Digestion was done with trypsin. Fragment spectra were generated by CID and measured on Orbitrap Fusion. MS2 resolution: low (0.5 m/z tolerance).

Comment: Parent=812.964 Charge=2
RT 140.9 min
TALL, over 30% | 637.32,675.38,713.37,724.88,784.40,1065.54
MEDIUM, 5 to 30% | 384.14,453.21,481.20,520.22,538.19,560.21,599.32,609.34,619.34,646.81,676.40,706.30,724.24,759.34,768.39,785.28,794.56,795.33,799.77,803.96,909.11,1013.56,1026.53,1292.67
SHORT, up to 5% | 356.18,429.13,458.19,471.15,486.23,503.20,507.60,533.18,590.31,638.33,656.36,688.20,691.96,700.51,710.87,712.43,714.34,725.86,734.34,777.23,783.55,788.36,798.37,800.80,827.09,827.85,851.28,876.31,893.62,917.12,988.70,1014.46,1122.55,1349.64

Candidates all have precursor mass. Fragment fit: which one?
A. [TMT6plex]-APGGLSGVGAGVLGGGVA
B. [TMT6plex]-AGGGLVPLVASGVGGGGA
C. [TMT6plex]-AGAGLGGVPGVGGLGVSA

C; [TMT6plex]-AGAGLGGVPGVGGLGVSA. Matched ions (b and y): 2 for A, 0 for B and 13 for C.

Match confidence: 99%
Marked peaks: a4 (458.19); b4 (486.23); y6 (503.20); y7 (560.21); b5 (599.32); b6 (656.36); b7 (713.37); b7 isotope (714.34); a8 (784.40); y10-H2O (795.33); precursor-H2O++ (803.96); y13 (1026.53); b11 (1065.54); b12 (1122.55); b14 (1292.67); b15 (1349.64)